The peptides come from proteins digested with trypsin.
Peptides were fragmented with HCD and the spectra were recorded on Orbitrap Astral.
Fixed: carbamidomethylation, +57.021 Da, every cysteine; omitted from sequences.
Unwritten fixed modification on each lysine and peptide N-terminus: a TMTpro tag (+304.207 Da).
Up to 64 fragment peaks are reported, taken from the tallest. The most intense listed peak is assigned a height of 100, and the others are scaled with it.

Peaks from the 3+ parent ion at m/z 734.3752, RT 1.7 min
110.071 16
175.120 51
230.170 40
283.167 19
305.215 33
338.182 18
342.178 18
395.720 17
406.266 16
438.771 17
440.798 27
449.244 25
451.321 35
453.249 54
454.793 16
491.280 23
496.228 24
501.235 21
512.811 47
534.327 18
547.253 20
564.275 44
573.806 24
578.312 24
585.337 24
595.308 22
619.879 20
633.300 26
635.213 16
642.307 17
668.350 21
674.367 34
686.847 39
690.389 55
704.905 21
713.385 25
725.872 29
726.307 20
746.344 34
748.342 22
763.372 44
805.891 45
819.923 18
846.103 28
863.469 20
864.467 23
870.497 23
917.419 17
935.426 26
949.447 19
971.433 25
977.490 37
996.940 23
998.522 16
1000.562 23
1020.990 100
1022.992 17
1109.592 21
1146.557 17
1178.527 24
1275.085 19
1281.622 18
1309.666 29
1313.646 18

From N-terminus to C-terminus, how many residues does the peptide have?
A total of 14 residues.

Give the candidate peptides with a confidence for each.
1. NGKDQDGDQAPEYR, near certain

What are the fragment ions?
175.120 y1, 305.215 tag ion, 338.182 y2, 454.793 b3++, 547.253 y4-NH3, 564.275 y4, 746.344 y6-NH3, 763.372 y6, 917.419 y8-H2O, 935.426 y8, 1178.527 y10

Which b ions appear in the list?
b3.